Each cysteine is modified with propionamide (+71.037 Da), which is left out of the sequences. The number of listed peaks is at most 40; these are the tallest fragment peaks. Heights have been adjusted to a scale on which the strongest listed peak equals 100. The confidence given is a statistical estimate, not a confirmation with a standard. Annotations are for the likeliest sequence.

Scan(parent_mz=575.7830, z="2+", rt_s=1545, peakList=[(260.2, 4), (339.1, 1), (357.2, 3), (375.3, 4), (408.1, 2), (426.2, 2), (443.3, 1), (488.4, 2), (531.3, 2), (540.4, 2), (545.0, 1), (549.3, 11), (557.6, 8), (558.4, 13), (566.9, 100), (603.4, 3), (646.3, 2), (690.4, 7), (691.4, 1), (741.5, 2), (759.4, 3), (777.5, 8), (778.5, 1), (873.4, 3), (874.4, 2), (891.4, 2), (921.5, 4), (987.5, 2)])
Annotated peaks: 260.2 = y2, 375.3 = y3, 488.4 = y4, 603.4 = y5, 690.4 = y6, 777.5 = y7, 921.5 = y9, 891.4 = b9, 357.2 = b4-17, 443.3 = b5-18, 531.3 = b6-17, 646.3 = b7-17, 873.4 = b9-18, 987.5 = b10-17, 566.9 = precursor-18^2+, 691.4 = y6 isotope, 778.5 = y7 isotope
Rank 1: QTGSSSDIDLK
Probability correct: 99%
Modifications: none; Monoisotopic mass: 1149.5513 Da; Mass error: +0.1 ppm; Intensity explained: 75%; Bonds covered: 7 of 10; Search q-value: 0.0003; Source protein: Flagellar hook-associated protein 2 (fliD, Q18CX9)

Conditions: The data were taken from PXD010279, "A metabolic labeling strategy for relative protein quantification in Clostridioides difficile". Species sampled: Clostridioides difficile 630. Conditions of this sample: strain: 630Δerm; material: cells; extract: cytosolic protein fraction; medium: brain heart infusion (BHI) complex medium; time: late exponential phase; internal standard: 15N-labelled cells grown on 15N-CDCM. Protease: trypsin. Acquisition: CID on LTQ Orbitrap Velos. MS2 resolution: low (0.5 m/z tolerance).